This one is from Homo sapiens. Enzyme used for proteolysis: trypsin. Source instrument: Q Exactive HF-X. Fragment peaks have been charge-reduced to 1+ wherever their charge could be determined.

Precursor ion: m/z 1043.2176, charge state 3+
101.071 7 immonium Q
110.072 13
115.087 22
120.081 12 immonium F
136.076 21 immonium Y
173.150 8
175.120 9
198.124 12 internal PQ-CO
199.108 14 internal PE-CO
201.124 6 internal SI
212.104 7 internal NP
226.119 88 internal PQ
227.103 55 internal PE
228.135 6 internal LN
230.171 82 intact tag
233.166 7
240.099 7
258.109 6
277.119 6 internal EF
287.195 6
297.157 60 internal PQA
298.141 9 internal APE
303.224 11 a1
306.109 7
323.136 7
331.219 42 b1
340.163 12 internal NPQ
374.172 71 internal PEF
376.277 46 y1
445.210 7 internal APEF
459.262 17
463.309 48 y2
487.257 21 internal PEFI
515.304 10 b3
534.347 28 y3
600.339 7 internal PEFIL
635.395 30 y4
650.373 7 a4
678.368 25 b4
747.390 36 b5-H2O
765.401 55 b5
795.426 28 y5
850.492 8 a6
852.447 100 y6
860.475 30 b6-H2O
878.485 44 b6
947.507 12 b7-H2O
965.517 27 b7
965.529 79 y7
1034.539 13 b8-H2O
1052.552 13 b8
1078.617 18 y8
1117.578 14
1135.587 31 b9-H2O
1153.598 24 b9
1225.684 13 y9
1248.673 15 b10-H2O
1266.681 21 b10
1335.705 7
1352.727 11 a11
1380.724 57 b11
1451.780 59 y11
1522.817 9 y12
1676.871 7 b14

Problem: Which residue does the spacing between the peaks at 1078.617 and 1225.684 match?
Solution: Difference 147.067, in line with phenylalanine (F) (residue mass 147.068).

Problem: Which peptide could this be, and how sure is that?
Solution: [+229.1629]-TPSYSISSTLNPQAPEFILGC[+57.0215]TASK[+229.1629]
Match probability: 0.99

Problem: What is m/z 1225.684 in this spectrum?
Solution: At m/z 1225.684: y9, corresponding to the last 9 residues (FILGCTASK), charge 1+.

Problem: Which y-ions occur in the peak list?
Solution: y1, y2, y3, y4, y5, y6, y7, y8, y9, y11 and y12.